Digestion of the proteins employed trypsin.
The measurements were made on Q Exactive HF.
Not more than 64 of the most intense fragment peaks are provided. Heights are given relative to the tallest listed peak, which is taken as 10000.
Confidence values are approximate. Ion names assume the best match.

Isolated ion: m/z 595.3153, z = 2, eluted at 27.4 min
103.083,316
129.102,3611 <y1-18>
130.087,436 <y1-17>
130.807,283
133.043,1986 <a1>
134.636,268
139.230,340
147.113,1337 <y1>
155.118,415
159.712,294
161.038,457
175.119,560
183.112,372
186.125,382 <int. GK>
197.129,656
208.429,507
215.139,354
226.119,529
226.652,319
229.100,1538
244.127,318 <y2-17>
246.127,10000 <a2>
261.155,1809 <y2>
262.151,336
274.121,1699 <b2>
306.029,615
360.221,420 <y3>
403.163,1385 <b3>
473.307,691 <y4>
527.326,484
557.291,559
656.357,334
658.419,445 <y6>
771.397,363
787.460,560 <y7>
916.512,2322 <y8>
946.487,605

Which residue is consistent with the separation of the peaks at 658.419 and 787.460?
Spacing 129.041 -> glutamate (E), residue mass 129.043.

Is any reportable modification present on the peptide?
Yes, report carbamidomethylation on C1.

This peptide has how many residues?
10 residues in total.

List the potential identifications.
C(cam)LEEGKLVNK [high]

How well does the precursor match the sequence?
Against the calculated m/z of 595.3159, the error is -1.0 ppm.

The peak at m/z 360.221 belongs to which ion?
The peak at m/z 360.221 is y3: the last 3 residues (VNK), charge 1+.

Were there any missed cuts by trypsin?
Missed after K6; count 1.

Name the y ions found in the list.
y1, y2, y3, y4, y6, y7 and y8.